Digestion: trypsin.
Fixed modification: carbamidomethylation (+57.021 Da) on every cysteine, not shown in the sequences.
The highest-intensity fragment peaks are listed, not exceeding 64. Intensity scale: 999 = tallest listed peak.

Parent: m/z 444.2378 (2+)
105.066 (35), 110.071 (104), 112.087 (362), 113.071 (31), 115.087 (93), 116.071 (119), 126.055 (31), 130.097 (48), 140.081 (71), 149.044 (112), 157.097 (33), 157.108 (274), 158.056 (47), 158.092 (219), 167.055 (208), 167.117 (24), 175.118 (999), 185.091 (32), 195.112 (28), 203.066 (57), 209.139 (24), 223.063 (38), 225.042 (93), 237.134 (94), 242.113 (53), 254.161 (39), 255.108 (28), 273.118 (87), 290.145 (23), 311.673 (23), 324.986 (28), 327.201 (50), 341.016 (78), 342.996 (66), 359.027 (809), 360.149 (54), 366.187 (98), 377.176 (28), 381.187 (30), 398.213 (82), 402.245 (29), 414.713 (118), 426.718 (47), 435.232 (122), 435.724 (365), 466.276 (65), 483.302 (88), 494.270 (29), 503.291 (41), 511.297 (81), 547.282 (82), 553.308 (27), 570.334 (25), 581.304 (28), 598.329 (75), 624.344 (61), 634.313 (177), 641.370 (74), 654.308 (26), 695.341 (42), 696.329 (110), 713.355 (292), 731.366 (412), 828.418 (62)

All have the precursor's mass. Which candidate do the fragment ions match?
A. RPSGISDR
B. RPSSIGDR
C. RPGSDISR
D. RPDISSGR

A, RPSGISDR.

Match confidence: 99%
Matched peaks: 112.087 [imm R-NH3] | 157.097 [internal-PS-CO] | 157.108 [y1-H2O] | 158.092 [y1-NH3] | 175.118 [y1] | 185.091 [internal-PS] | 203.066 [internal-SD] | 237.134 [b2-NH3] | 242.113 [internal-PSG] | 254.161 [b2] | 273.118 [y2-NH3] | 290.145 [y2] | 360.149 [y3-NH3] | 366.187 [y7²⁺] | 377.176 [y3] | 381.187 [b4-NH3] | 398.213 [b4] | 435.232 [precursor-H2O²⁺] | 435.724 [precursor-NH3²⁺] | 483.302 [a5] | 494.270 [b5-NH3] | 511.297 [b5] | 547.282 [y5] | 570.334 [a6] | 581.304 [b6-NH3] | 598.329 [b6] | 634.313 [y6] | 695.341 [b7-H2O] | 696.329 [b7-NH3] | 713.355 [b7] | 731.366 [y7]